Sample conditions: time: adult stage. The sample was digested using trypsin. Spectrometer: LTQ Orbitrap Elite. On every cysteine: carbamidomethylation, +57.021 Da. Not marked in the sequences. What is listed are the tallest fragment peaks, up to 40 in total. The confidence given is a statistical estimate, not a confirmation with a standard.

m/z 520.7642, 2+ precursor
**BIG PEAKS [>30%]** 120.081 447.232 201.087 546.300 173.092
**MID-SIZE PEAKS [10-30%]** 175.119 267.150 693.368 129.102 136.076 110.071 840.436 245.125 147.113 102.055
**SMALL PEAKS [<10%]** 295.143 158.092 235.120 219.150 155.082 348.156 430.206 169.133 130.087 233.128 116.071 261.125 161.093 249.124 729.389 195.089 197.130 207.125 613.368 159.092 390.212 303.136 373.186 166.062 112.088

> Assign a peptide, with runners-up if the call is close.
1. AEFFVGGASR	near certain

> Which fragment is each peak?
102.055	E immonium
112.088	R-17 immonium
120.081	F immonium
158.092	y1-17
173.092	a2
175.119	y1
201.087	b2
245.125	y2-17
267.150	internal FF-28
295.143	internal FF
348.156	b3
373.186	y4-17
390.212	y4
430.206	y5-17
447.232	y5
546.300	y6
693.368	y7
840.436	y8

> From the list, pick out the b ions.
b2 and b3.

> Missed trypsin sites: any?
The peptide contains none.

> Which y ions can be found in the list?
y1, y4, y5, y6, y7 and y8.

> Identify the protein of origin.
Calpain, variant 2 (CSKR_111156, A0A8T1MXU0, Clonorchis sinensis), residues 144 to 153 (other genes whose proteins hold it: 1).